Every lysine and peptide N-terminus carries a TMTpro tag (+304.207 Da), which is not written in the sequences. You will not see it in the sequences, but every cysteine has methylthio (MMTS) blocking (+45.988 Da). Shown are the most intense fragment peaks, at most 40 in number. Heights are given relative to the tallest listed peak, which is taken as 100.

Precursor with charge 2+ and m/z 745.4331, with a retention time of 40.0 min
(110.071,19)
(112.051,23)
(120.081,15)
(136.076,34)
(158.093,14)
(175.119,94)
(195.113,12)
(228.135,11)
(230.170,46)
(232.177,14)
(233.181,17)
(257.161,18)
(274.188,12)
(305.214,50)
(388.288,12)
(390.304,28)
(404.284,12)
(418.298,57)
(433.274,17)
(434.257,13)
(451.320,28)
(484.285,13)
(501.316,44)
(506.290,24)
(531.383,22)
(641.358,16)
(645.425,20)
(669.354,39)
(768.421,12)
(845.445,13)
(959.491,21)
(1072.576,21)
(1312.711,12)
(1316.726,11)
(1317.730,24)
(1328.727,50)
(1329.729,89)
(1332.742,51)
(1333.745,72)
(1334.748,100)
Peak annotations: 175.119 -> y1, 274.188 -> y2, 501.316 -> y4, 845.445 -> y7, 959.491 -> y8, 1072.576 -> y9, 418.298 -> b1, 531.383 -> b2, 645.425 -> b3, 158.093 -> y1-NH3, 257.161 -> y2-NH3, 484.285 -> y4-NH3, 390.304 -> a1, 305.214 -> cleaved tag
Match: IINNTENLVR [99%]
Modified residues: only the fixed ones
Bonds covered: 6 of 9
Protein match: Phosphoserine aminotransferase (PSAT1, Q9Y617)
Position in protein: 52-61
Species: Homo sapiens
Observed mass: 1488.852 Da
Order taken from the database: N4-E6, N7-L8

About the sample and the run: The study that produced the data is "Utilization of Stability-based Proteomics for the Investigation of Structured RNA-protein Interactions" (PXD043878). Sample species: Homo sapiens. Experimental condition: strain: LNCaP; material: nuclear lysate. The digesting enzyme was trypsin. MS/MS on Orbitrap Exploris 480, fragmentation by HCD.